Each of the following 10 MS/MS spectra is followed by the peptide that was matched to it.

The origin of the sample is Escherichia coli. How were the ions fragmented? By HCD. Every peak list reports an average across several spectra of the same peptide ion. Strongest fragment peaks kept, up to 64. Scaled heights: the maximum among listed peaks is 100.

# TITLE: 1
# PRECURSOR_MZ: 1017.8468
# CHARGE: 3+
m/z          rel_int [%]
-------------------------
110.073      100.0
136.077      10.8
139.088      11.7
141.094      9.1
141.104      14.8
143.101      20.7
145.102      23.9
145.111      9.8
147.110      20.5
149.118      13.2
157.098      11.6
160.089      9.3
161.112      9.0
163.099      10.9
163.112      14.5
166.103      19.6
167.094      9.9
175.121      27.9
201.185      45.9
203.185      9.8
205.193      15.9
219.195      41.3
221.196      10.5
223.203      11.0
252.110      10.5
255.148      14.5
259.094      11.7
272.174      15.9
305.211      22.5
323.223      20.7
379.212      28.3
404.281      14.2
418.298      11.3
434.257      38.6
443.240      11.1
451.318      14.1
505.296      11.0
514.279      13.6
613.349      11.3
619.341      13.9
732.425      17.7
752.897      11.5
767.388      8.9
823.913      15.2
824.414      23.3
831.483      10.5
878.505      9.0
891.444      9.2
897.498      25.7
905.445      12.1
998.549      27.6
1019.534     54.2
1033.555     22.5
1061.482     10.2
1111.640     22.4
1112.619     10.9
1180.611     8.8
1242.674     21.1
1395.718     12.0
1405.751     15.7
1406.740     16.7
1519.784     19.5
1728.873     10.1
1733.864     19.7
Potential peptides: {"(+304.21)-EAGGIVSDFTGGHNYMLTGNIVAGNPR": 0.99}
PTMs: an iTRAQ 8-plex tag on the N-terminus
What each peak is: 110.073 is Imm-H; 136.077 is Imm-Y; 175.121 is y1; 252.110 is int. HN; 255.148 is y2-NH3; 272.174 is y2; 305.211 is tag ion; 434.257 is b1; 443.240 is y4; 505.296 is b2; 514.279 is y5; 613.349 is y6; 619.341 is b4; 732.425 is b5; 823.913 is b14(2+); 824.414 is b14(2+)+i; 897.498 is y9; 905.445 is b15(2+); 998.549 is y10; 1033.555 is b8; 1111.640 is y11; 1180.611 is b9; 1242.674 is y12; 1395.718 is b12; 1405.751 is y13; 1406.740 is y13+i; 1519.784 is y14

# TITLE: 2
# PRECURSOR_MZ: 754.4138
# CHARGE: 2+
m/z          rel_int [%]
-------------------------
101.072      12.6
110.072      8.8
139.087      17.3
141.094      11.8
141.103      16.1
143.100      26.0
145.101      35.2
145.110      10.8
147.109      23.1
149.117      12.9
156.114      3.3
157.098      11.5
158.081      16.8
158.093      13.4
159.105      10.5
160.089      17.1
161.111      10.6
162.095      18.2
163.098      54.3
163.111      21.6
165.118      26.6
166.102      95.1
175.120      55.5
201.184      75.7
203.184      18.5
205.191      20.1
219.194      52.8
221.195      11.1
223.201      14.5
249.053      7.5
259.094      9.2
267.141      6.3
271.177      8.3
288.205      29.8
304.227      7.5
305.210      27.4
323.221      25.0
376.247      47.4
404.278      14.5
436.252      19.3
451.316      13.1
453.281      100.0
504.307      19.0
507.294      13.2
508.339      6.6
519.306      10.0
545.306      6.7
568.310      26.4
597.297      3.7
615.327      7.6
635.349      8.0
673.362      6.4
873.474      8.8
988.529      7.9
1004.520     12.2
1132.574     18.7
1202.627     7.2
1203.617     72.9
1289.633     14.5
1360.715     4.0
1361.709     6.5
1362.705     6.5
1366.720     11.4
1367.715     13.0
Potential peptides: {"(+304.21)-AQMSLQQELR": 0.99}
PTMs: an iTRAQ 8-plex tag on the N-terminus
What each peak is: 101.072 is Imm-Q; 158.093 is y1-NH3; 175.120 is y1; 271.177 is y2-NH3; 288.205 is y2; 305.210 is tag ion; 376.247 is b1; 504.307 is b2; 545.306 is y4; 635.349 is b3; 673.362 is y5; 873.474 is y7; 1004.520 is y8; 1132.574 is y9; 1202.627 is b8-H2O; 1203.617 is b8-NH3

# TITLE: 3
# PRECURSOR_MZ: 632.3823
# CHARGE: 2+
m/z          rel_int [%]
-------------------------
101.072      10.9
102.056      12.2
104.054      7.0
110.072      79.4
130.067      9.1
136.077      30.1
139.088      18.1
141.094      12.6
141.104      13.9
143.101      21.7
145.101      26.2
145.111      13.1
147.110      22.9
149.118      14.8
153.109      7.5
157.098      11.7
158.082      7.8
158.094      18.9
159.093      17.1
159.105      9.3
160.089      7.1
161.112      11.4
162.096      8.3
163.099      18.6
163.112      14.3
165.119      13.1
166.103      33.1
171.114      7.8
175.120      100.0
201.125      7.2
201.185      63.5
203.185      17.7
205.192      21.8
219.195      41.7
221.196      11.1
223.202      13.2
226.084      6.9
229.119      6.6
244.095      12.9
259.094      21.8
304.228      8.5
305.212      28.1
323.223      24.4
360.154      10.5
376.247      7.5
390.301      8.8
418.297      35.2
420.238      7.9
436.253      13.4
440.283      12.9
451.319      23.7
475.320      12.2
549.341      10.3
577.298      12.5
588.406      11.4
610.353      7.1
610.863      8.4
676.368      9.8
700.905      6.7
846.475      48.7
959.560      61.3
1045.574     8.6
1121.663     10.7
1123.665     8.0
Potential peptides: {"(+304.21)-IGLVSISDR": 0.99}
PTMs: an iTRAQ 8-plex tag on the N-terminus
What each peak is: 158.094 is y1-NH3; 175.120 is y1; 305.212 is tag ion; 360.154 is y3-NH3; 390.301 is a1; 418.297 is b1; 475.320 is b2; 577.298 is y5; 588.406 is b3; 676.368 is y6; 846.475 is y8

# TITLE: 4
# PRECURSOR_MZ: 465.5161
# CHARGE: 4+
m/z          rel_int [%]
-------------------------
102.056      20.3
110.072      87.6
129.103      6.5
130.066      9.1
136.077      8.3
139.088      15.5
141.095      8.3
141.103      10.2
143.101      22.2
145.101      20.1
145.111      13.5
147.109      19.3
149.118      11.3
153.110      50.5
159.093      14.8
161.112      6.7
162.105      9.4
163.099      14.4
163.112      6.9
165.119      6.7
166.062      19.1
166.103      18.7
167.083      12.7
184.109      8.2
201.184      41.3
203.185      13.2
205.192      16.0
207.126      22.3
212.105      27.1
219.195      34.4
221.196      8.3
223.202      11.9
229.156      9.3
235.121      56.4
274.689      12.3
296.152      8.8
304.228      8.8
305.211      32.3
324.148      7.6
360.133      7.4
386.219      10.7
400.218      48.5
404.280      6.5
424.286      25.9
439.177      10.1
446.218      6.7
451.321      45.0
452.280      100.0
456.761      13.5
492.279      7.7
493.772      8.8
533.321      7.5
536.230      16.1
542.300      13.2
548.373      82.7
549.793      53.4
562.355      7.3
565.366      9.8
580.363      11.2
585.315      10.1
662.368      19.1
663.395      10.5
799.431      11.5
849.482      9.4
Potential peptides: {"(+304.21)-FLPNPHWDPK(+304.21)": 0.99}
PTMs: an iTRAQ 8-plex tag on the N-terminus and an iTRAQ 8-plex tag on K10
What each peak is: 110.072 is Imm-H; 159.093 is Imm-W; 274.689 is y2(2+); 305.211 is tag ion; 424.286 is a1; 439.177 is int. HWD; 446.218 is int. PNPH; 451.321 is y1; 452.280 is b1; 493.772 is y5(2+); 536.230 is int. PHWD; 542.300 is y6(2+); 548.373 is y2; 565.366 is b2; 663.395 is y3; 849.482 is y4

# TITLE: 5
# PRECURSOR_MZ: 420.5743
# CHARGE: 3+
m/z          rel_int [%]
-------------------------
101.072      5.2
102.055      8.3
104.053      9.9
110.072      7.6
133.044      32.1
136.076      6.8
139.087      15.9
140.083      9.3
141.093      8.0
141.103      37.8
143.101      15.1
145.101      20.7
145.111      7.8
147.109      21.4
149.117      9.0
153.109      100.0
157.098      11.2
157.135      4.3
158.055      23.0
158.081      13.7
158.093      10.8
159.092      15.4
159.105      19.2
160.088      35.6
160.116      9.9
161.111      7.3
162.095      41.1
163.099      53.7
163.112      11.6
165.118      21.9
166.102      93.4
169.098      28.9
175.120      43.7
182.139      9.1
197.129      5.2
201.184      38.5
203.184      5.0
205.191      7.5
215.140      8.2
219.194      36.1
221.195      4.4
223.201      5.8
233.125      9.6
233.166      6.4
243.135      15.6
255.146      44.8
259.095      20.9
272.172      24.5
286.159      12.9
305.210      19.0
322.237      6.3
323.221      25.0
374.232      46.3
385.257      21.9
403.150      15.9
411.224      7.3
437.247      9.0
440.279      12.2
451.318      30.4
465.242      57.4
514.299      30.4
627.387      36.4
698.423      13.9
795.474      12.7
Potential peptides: {"(+304.21)-C(+57.02)PAIEIPR": 0.99}
PTMs: an iTRAQ 8-plex tag on the N-terminus and carbamidomethylation on C1
What each peak is: 102.055 is Imm-E; 133.044 is Imm-C(cam); 158.093 is y1-NH3; 175.120 is y1; 255.146 is y2-NH3; 272.172 is y2; 305.210 is tag ion; 385.257 is y3; 411.224 is int. PAIE; 437.247 is a1; 465.242 is b1; 514.299 is y4; 627.387 is y5; 698.423 is y6; 795.474 is y7

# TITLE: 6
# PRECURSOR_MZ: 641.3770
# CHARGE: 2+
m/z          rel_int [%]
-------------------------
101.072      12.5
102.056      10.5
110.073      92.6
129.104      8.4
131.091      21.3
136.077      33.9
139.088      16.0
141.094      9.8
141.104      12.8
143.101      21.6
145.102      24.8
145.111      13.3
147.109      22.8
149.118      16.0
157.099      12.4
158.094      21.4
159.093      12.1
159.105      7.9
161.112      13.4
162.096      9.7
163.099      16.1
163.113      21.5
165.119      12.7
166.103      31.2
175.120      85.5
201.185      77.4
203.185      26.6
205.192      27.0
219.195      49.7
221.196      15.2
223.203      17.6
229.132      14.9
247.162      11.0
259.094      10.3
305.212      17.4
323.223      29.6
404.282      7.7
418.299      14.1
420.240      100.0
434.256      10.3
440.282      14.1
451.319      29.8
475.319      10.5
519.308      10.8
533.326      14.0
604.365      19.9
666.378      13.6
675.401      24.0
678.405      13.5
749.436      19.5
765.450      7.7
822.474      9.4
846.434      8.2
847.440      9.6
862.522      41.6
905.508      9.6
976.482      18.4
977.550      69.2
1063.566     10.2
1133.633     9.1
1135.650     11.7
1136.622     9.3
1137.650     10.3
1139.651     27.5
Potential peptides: {"(+304.21)-DLAAFTLAR": 0.99}
PTMs: an iTRAQ 8-plex tag on the N-terminus
What each peak is: 158.094 is y1-NH3; 175.120 is y1; 229.132 is y2-NH3; 305.212 is tag ion; 420.240 is b1; 533.326 is b2; 604.365 is b3; 675.401 is b4; 678.405 is y6; 749.436 is y7; 822.474 is b5; 862.522 is y8; 905.508 is b6-H2O

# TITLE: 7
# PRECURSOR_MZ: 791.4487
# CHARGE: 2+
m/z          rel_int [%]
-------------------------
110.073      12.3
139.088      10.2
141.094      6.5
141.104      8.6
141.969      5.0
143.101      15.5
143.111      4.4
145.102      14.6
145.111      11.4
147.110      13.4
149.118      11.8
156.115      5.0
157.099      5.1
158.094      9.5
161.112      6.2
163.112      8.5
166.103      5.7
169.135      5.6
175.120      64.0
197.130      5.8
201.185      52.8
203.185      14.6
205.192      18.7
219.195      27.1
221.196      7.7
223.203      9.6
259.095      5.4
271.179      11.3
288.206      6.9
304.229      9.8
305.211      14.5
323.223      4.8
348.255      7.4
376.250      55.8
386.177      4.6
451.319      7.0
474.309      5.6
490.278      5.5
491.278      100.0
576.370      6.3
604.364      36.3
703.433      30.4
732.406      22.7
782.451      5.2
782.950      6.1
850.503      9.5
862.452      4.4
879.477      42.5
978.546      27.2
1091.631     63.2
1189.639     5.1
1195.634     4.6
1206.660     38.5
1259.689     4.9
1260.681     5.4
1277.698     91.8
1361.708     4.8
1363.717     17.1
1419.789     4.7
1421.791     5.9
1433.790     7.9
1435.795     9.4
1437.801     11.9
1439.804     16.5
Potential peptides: {"(+304.21)-ADLVFGSNSVLR": 0.99}
PTMs: an iTRAQ 8-plex tag on the N-terminus
What each peak is: 158.094 is y1-NH3; 175.120 is y1; 271.179 is y2-NH3; 288.206 is y2; 305.211 is tag ion; 348.255 is a1; 376.250 is b1; 474.309 is y4; 491.278 is b2; 576.370 is a3; 604.364 is b3; 703.433 is b4; 732.406 is y7; 782.451 is parent-H2O(2+); 782.950 is parent-NH3(2+); 850.503 is b5; 862.452 is y8-NH3; 879.477 is y8; 978.546 is y9; 1091.631 is y10; 1189.639 is y11-NH3; 1195.634 is b9; 1206.660 is y11

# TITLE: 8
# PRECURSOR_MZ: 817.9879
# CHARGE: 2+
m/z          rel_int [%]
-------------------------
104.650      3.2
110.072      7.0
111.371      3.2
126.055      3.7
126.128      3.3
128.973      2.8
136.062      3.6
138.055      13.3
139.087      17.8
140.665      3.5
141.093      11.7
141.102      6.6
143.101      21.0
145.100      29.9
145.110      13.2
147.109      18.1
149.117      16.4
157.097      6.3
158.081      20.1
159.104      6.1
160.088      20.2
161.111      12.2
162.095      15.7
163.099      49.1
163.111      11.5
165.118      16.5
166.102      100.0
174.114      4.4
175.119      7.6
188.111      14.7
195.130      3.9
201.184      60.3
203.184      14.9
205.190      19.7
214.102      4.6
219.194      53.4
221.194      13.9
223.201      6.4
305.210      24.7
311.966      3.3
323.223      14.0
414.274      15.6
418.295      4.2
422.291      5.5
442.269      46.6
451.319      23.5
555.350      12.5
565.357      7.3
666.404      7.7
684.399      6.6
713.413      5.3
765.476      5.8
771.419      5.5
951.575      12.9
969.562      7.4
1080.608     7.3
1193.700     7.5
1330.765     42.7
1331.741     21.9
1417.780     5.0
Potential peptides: {"(+304.21)-HLESVVTNK(+304.21)": 0.99}
PTMs: an iTRAQ 8-plex tag on the N-terminus and an iTRAQ 8-plex tag on K9
What each peak is: 110.072 is Imm-H; 305.210 is tag ion; 414.274 is a1; 442.269 is b1; 451.319 is y1; 555.350 is b2; 565.357 is y2; 666.404 is y3; 684.399 is b3; 765.476 is y4; 771.419 is b4; 951.575 is y6; 969.562 is b6; 1080.608 is y7; 1193.700 is y8

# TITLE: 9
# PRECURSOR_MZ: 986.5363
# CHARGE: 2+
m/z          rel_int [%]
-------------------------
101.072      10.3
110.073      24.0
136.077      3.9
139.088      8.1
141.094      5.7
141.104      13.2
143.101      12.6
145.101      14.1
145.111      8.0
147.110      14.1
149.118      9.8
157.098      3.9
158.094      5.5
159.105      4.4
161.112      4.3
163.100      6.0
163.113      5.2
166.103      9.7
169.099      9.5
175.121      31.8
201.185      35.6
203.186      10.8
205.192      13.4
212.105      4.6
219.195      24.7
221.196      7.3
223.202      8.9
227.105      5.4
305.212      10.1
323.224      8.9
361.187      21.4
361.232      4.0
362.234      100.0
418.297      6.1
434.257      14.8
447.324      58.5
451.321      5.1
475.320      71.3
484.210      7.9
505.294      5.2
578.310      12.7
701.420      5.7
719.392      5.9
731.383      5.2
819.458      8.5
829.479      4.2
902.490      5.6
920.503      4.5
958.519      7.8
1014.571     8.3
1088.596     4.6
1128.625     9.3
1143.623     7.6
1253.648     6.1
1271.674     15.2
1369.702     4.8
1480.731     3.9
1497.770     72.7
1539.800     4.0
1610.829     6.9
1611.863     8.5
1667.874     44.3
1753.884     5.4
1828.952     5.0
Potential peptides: {"(+304.21)-GLPEGAEIAVQLEGER": 0.99}
PTMs: an iTRAQ 8-plex tag on the N-terminus
What each peak is: 101.072 is Imm-Q; 158.094 is y1-NH3; 175.121 is y1; 227.105 is int. PE; 305.212 is tag ion; 361.187 is y3; 362.234 is b1; 447.324 is a2; 475.320 is b2; 484.210 is int. PEGAE; 701.420 is b4; 731.383 is y6; 829.479 is b6; 958.519 is b7; 1014.571 is y9; 1143.623 is y10; 1253.648 is y12-H2O; 1271.674 is y12; 1480.731 is y14-NH3; 1497.770 is y14; 1610.829 is y15

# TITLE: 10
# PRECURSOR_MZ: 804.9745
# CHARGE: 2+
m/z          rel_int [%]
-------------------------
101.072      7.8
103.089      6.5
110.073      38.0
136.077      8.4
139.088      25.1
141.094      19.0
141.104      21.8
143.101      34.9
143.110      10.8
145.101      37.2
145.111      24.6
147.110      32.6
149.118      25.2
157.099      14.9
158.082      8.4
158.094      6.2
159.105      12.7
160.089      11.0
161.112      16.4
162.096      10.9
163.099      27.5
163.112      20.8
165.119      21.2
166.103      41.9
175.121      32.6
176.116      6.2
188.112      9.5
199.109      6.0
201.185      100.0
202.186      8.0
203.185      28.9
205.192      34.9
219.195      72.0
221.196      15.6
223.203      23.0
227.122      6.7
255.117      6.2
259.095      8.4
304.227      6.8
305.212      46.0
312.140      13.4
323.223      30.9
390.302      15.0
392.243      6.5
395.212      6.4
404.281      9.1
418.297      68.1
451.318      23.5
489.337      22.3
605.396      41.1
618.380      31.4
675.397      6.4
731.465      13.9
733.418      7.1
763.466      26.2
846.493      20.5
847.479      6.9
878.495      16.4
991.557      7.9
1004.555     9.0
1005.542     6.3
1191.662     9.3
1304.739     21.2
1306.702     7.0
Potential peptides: {"(+304.21)-IAELN(+0.98)GTPGK(+304.21)": 0.99}
PTMs: an iTRAQ 8-plex tag on the N-terminus, deamidation on N5 and an iTRAQ 8-plex tag on K10
What each peak is: 305.212 is tag ion; 390.302 is a1; 418.297 is b1; 451.318 is y1; 489.337 is b2; 605.396 is y3; 618.380 is b3; 731.465 is b4; 763.466 is y5; 846.493 is b5; 878.495 is y6; 1004.555 is b7; 1005.542 is b7+i; 1191.662 is y9